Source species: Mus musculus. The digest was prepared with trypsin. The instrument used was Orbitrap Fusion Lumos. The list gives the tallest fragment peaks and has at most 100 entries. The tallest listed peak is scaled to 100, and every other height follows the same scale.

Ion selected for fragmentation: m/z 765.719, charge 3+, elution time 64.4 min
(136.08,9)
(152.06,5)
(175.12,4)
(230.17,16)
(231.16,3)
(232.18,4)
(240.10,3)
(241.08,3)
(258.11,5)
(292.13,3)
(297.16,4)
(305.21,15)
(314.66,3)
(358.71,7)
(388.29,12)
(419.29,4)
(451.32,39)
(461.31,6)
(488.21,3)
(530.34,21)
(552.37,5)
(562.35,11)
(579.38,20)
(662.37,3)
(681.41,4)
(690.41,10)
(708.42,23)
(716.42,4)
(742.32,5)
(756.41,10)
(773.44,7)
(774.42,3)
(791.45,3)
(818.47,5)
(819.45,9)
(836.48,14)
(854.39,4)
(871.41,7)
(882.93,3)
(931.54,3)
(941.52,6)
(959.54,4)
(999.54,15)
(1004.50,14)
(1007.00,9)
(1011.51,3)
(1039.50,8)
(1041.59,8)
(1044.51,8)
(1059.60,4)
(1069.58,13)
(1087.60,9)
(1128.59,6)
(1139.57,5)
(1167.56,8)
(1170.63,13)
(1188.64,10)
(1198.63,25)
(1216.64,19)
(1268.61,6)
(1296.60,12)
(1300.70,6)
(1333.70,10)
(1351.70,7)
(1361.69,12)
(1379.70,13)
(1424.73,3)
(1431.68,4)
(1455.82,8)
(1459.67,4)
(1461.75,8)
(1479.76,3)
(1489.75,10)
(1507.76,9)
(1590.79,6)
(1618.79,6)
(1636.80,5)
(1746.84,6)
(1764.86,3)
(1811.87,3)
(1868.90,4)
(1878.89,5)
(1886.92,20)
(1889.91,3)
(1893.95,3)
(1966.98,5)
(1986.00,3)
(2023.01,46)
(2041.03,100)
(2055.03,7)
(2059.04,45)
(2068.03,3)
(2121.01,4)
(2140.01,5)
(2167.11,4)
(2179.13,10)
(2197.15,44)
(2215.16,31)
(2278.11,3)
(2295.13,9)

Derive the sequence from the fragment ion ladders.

With m/z 765.719 and charge 3+, the precursor has a neutral mass of 2294.135 Da.

The y ions, taken from the C-terminus, build up from water plus a proton (19.018):
y1 451.32: +432.30 = K(+304.21)
y2 579.38: +128.06 = Q
y3 708.42: +129.04 = E
y4 836.48: +128.06 = Q
y5 999.54: +163.06 = Y
y6 1128.59: +129.05 = E
y? 1424.73: +296.14 = residues left unassigned
Last y -> MH+ (whole peptide): 870.41 = residues left unassigned

b ladder (N-terminus first), start = proton (1.007):
b1 461.31: +460.30 = R with the terminal +304.21
b? 871.41: +410.10 = residues left unassigned
b? 1039.50: +168.09 = perhaps A + P (order unknown)
b? 1167.56: +128.06 = Q
b? 1296.60: +129.04 = E
b? 1459.67: +163.07 = Y

Reading, N- to C-terminus: (+304.21)-R[410.10][168.09]QEYQEQK(+304.21) (unresolved stretches are given as masses).

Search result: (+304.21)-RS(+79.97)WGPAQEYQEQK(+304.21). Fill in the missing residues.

- S(+79.97)WG: calculated 410.099, observed 410.10
- PA: calculated 168.090, observed 168.09
Calculated mass 2294.134 Da; observed 2294.135 Da.

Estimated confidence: 0.99
Fragment ions:
mz,ion
451.32,y1
1198.63,b8-H3PO4
708.42,y3
530.34,b2-H3PO4
579.38,y2
999.54,y5
305.21,tag ion
836.48,y4
1069.58,b7-H3PO4
1361.69,b9-H3PO4
1296.60,b8
562.35,y2-NH3
1489.75,b10-H3PO4
690.41,y3-H2O
136.08,immonium Y
2295.13,precursor
819.45,y4-NH3
1039.50,b6
1167.56,b7
773.44,b4-H3PO4
358.71,b3-H3PO4^2
871.41,b4
1746.84,b12-H3PO4
941.52,b6-H3PO4
1268.61,a8
461.31,b1
1128.59,y6
1618.79,b11-H3PO4
818.47,y4-H2O
1139.57,a7
1431.68,a9
297.16,internal PAQ
854.39,b4-NH3
716.42,b3-H3PO4
1459.67,b9
314.66,b2^2
1011.51,a6
1424.73,y9
231.16,b1^2